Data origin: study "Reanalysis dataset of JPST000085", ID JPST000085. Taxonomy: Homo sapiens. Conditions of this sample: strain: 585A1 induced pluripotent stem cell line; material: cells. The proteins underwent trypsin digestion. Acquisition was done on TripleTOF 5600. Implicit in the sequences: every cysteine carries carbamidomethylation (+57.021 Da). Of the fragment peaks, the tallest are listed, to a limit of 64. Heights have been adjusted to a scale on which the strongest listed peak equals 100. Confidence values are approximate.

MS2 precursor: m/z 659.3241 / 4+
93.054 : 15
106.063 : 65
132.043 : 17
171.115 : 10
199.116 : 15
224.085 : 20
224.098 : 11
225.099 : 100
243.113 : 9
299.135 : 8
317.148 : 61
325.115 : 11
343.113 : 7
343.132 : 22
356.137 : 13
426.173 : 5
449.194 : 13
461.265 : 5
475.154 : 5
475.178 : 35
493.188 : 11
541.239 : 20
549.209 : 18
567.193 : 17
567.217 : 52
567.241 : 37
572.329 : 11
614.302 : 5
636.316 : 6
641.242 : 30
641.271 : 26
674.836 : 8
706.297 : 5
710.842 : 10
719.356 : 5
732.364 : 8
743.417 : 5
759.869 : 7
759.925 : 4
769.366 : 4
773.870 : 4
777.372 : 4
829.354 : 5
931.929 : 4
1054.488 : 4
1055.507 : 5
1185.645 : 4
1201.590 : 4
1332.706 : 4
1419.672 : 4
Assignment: GLPFTATAEEVVAFFGQHCPITGGK
Confidence: 90%
PTMs: only the fixed ones; Elemental formula: C120H180N30O35S; Precursor mass error: -10.4 ppm; Intensity explained: 7%; Bonds covered: 8 of 24; Organism: Homo sapiens; Order not fixed by the main ion series: G1-L2, P3-V11, G16-H18, P20-K25
Peak labels: [(572.329, "y(6)"), (732.364, "y(7) +C"), (1054.488, "y(10) +GQH"), (1201.590, "y(11) +F"), (674.836, "y(12)^2+ +F"), (1419.672, "y(13) +A"), (759.869, "y(14)^2+ +V"), (171.115, "b(2) +GL")]